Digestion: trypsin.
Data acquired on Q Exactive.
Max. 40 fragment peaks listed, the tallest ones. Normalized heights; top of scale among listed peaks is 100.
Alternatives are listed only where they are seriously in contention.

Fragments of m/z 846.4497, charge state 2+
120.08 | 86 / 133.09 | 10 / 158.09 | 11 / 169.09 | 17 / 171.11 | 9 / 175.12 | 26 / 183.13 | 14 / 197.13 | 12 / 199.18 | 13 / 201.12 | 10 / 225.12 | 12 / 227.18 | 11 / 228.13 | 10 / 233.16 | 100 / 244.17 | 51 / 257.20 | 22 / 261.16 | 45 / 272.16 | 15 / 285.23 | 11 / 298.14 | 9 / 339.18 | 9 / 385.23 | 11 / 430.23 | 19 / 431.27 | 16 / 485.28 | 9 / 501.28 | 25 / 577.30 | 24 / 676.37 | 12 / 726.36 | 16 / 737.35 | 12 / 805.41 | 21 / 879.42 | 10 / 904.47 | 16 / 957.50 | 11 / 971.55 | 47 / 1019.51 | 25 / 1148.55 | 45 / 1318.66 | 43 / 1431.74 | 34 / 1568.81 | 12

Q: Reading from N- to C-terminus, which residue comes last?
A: Lysine, symbol K.

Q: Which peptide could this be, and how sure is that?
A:
* FILGIEDVEVFGEPK | 99%

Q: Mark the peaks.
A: 120.08 -> imm. F; 171.11 -> int(LG); 199.18 -> int(IL-CO); 227.18 -> int(IL); 233.16 -> a2; 244.17 -> y2; 261.16 -> b2; 430.23 -> y4; 431.27 -> b4; 577.30 -> y5; 676.37 -> y6; 805.41 -> y7; 904.47 -> y8; 1019.51 -> y9; 1148.55 -> y10; 1318.66 -> y12; 1431.74 -> y13